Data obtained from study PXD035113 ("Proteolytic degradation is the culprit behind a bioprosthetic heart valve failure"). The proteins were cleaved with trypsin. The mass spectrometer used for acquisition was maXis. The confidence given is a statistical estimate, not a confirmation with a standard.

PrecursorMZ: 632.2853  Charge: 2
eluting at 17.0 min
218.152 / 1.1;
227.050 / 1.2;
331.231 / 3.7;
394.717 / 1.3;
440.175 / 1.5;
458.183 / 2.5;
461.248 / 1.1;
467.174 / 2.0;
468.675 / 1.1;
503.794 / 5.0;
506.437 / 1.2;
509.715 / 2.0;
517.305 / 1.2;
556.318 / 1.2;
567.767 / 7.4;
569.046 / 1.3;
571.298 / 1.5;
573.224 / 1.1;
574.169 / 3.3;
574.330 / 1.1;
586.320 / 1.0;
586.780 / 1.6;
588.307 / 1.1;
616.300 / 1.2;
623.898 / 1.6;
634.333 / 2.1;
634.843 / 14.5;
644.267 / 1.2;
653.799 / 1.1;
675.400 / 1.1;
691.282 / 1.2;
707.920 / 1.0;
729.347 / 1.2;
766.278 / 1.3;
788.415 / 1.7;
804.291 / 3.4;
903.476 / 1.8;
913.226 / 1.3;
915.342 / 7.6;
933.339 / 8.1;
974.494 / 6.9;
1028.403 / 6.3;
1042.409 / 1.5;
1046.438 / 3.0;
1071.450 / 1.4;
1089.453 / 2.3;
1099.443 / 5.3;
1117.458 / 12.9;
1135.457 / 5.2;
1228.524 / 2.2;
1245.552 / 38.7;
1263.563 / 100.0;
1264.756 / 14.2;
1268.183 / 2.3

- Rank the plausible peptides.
  EC(cam)ADDRADLAK - 98%

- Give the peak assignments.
  y2 218.152 | y3 331.231 | y5 517.305 | y7 788.415 | y7^2+ 394.717 | y9 974.494 | y10^2+ 567.767 | b8 933.339 | b8^2+ 467.174 | b9 1046.438 | b10 1117.458 | b8-H2O 915.342 | b9-H2O 1028.403 | b10-H2O 1099.443 | p 1263.563

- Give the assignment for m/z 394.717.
  The peak at m/z 394.717 is assigned to y7^2+, which represents the last 7 residues (DRADLAK), charge 2+.

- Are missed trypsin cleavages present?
  The sequence shows 1: after R6.

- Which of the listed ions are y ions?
  y2, y3, y5, y7, y9 and y10.

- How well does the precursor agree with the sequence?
  Referenced to the computed m/z of 632.2853, the error is -0.1 ppm.